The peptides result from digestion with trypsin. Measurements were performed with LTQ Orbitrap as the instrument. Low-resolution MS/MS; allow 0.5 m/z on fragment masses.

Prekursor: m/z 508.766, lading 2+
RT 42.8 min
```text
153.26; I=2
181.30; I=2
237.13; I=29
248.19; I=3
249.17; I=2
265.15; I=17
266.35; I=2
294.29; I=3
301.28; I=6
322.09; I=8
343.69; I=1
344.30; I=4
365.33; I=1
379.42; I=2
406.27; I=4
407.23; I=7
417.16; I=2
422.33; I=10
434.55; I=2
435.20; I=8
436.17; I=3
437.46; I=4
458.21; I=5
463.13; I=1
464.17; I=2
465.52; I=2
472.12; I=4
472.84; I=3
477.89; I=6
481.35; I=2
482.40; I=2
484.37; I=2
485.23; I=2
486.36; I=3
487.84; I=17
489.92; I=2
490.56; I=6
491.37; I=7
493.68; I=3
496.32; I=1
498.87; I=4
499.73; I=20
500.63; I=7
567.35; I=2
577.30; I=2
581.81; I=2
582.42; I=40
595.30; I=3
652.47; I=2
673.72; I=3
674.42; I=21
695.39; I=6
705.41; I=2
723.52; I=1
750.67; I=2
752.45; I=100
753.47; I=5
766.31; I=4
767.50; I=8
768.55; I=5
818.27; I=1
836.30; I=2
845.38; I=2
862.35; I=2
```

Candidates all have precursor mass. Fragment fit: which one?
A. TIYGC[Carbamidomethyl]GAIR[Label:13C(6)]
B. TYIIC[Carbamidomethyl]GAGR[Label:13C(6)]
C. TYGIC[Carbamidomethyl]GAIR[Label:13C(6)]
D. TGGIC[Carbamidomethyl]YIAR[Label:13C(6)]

TYGIC[Carbamidomethyl]GAIR[Label:13C(6)], choice C.

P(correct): 0.99
Matched peaks: 237.13 a2; 265.15 b2; 294.29 y2; 322.09 b3; 365.33 y3; 407.23 a4; 417.16 b4-H2O; 422.33 y4; 435.20 b4; 436.17 b4 iso1; 499.73 p-H2O^2; 582.42 y5; 595.30 b5; 752.45 y7; 753.47 y7 iso1